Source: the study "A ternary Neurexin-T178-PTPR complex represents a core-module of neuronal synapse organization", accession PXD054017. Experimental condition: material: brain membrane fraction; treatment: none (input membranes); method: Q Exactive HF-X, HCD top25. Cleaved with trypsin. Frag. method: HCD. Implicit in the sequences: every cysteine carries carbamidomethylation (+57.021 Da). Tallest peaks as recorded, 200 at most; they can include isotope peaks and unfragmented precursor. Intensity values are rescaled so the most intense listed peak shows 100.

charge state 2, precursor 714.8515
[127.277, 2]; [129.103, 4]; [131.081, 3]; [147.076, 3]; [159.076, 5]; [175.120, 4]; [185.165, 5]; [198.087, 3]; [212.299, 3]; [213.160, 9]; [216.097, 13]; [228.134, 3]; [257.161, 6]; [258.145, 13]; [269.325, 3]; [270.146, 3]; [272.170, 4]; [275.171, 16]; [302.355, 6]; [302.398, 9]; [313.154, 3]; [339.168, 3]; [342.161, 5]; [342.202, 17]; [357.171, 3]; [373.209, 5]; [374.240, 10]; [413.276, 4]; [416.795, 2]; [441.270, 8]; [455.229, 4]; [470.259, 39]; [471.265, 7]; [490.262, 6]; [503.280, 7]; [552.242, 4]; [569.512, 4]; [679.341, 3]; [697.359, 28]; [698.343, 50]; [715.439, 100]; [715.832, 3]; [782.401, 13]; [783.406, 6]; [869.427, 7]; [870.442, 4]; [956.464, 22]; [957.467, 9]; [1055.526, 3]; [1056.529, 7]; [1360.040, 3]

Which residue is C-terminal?
It is lysine (K).

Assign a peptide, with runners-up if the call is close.
GTSQVSSPSQPPEK [0.99]

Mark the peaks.
470.259 [y(4)]; 956.464 [y(9)]; 782.401 [y(7)]; 258.145 [y(2)-H2O]; 957.467 [y(9) M+1]; 869.427 [y(8)]; 471.265 [y(4) M+1]; 783.406 [y(7) M+1]; 373.209 [y(3)]; 159.076 [b(2)]; 870.442 [y(8) M+1]; 455.229 [b(5)-H2O]; 129.103 [y(1)-H2O]; 1055.526 [y(10)]; 313.154 [int PSQ]; 131.081 [a(2)]

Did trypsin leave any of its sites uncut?
Count: 0.

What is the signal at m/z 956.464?
Ion: y(9). m/z: 956.464. Corresponds to the last 9 residues (SSPSQPPEK), charge 1+.

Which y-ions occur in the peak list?
y3, y4, y7, y8, y9 and y10.